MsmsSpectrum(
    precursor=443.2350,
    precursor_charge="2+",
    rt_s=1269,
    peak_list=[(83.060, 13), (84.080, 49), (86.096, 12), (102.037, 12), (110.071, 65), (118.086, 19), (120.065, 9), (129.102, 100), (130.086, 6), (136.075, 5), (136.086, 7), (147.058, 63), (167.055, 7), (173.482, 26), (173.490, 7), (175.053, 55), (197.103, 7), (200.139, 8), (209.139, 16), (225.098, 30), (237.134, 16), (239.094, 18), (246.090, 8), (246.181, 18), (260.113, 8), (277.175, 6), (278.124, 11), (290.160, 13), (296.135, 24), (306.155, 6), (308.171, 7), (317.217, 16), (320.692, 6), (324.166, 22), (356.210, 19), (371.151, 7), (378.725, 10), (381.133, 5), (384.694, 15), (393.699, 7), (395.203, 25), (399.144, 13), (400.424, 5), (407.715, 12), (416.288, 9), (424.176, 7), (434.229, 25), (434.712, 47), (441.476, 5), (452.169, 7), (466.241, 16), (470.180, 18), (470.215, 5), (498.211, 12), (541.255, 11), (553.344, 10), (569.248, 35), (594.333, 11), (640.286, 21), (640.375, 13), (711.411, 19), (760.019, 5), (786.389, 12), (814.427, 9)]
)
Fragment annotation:
118.09 y1+
246.18 y2+
317.22 y3+
416.29 y4+
553.34 y5+
277.18 y5++
640.38 y6+
320.69 y6++
711.41 y7+
356.21 y7++
814.43 y8+
407.72 y8++
175.05 b2+
246.09 b3+
470.18 b5+
569.25 b6+
640.29 b7+
384.69 b8++
452.17 b5-H2O+
147.06 a2+
541.26 a6+
434.23 p-H2O++
197.10 internal SH-CO
200.14 internal AK
209.14 internal HV-CO
225.10 internal SH
237.13 internal HV
278.12 internal ASH-H2O
296.14 internal ASH
306.16 internal SHV-H2O
308.17 internal HVA
324.17 internal SHV
395.20 internal ASHV
399.14 internal CASH
84.08 imm K-NH3
110.07 imm H
Candidate sequences:
1. ACASHVAKV (0.99)
Modifications: none | Formula: C37H64N12O11S | Monoisotopic mass: 884.4538 Da | Mass error: +1.8 ppm | Bonds covered: 8 of 8 | From protein: Drebrin (DBN1, Q16643) | Position in protein: 97-105 | Organism: Homo sapiens | Neutral mass: 884.455 Da

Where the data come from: Derived from Homo sapiens. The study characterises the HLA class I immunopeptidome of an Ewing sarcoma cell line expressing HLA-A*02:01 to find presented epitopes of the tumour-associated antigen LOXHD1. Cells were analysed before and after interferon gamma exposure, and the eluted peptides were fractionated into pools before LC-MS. Recorded for this sample: run type: fraction series; strain: SK-N-MC expressing HLA-A*02:01; material: cells; health: Ewing sarcoma; treatment: interferon gamma; dose: 100 IU/mL; time: 24 h; extract: HLA class I peptides (bb7.2 immunoprecipitation); fraction: 9. No digest: the peptides were measured without adding a protease. Instrument: Orbitrap Fusion (fragmentation by HCD).